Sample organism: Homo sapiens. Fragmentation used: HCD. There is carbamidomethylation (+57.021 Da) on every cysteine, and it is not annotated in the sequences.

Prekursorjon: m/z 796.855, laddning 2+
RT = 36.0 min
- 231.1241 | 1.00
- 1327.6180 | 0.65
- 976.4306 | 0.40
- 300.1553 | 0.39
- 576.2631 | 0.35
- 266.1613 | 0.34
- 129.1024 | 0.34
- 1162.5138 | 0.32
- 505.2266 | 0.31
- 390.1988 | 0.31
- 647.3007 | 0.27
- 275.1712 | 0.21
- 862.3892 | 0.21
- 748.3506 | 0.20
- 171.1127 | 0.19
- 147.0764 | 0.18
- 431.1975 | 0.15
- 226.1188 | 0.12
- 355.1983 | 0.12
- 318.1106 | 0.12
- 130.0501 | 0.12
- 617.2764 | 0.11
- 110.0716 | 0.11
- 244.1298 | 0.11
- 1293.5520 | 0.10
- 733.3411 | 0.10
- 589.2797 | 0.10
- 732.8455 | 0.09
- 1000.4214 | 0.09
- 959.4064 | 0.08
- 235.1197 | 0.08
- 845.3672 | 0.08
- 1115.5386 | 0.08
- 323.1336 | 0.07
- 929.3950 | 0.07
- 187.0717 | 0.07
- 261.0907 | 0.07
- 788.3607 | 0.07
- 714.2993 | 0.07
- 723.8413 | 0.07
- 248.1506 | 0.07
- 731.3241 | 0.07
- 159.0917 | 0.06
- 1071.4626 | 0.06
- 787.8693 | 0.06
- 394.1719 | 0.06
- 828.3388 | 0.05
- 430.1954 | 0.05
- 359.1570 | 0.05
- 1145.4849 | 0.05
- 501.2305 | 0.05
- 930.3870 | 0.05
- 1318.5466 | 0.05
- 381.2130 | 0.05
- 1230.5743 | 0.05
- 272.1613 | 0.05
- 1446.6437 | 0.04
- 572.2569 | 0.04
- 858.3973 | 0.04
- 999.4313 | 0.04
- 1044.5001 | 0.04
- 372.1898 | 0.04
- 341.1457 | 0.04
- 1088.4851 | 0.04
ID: LGEMWNNTAADDKQ
Conf.: very strong, 99%
Modifications: none; Chemical formula: C66H101N19O25S; Calculated monoisotopic mass: 1591.6937 Da; Explained intensity: 59%; Bonds covered: 12 of 13; Measured neutral mass: 1591.695 Da
Fragment ions:
- 976.4306: y9
- 300.1553: b3
- 576.2631: y5
- 1162.5138: y10
- 505.2266: y4
- 390.1988: y3
- 647.3007: y6
- 275.1712: y2
- 862.3892: y8
- 748.3506: y7
- 171.1127: b2
- 147.0764: y1
- 431.1975: b4
- 318.1106: int. GEM
- 130.0501: y1-NH3
- 617.2764: b5
- 244.1298: int. DK
- 1293.5520: y11
- 589.2797: a5
- 1000.4214: b9-NH3
- 959.4064: y9-NH3
- 845.3672: b7
- 929.3950: b8-NH3
- 187.0717: int. GE
- 261.0907: int. EM
- 714.2993: b6-NH3
- 731.3241: b6
- 159.0917: W immonium
- 1071.4626: b10-NH3
- 828.3388: b7-NH3
- 430.1954: int. ADDK
- 359.1570: int. DDK
- 1145.4849: y10-NH3
- 1318.5466: b12
- 272.1613: a3
- 1446.6437: b13
- 999.4313: b9-H2O
- 372.1898: y3-H2O
- 1088.4851: b10
Another precursor seems to contribute: KHPDASVNFSEFSK, charge 2, m/z 796.89; its peaks: b2 266.1613, y3 381.2130, y7 858.3973, y9 1044.5001, y10 1115.5386, y12 1327.6180